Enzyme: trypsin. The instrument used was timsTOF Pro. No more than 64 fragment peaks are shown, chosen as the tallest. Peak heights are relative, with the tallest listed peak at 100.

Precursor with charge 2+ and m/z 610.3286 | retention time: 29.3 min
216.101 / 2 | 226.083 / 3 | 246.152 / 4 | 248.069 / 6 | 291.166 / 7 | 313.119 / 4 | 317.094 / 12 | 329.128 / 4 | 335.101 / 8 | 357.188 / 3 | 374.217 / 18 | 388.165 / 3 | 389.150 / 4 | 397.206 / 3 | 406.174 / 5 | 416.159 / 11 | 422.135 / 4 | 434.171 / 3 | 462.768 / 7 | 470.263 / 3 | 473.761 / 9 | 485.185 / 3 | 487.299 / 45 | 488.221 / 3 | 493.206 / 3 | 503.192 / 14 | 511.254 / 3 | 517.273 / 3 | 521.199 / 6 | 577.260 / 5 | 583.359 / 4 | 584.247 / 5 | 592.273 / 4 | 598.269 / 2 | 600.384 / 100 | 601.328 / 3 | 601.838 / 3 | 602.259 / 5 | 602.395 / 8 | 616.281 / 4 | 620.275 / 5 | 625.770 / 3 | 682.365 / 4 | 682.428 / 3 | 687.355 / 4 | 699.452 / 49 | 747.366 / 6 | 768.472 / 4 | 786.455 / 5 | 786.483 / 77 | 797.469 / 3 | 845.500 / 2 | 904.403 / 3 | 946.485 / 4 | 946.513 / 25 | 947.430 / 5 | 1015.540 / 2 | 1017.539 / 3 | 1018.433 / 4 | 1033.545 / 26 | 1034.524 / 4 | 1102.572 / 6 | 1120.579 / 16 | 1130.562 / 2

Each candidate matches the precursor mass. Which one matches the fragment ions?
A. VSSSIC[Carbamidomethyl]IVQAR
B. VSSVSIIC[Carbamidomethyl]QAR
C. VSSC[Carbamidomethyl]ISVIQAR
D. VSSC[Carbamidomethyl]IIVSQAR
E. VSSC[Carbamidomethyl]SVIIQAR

E fits best.

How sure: confident, 99%
Ions assigned: 248.07 is int(SC[Carbamidomethyl]) | 317.09 is int(SSC[Carbamidomethyl]-H2O) | 335.10 is int(SSC[Carbamidomethyl]) | 357.19 is y3-NH3 | 374.22 is y3 | 406.17 is a4 | 416.16 is b4-H2O | 422.14 is int(SSC[Carbamidomethyl]S) | 434.17 is b4 | 473.76 is y8²⁺ | 487.30 is y4 | 493.21 is a5 | 503.19 is b5-H2O | 517.27 is y9²⁺ | 521.20 is b5 | 583.36 is y5-NH3 | 592.27 is a6 | 600.38 is y5 | 601.33 is parent-H2O²⁺ | 602.26 is b6-H2O | 620.28 is b6 | 682.43 is y6-NH3 | 699.45 is y6 | 768.47 is y7-H2O | 786.48 is y7 | 946.51 is y8 | 1015.54 is y9-H2O | 1033.55 is y9 | 1102.57 is y10-H2O | 1120.58 is y10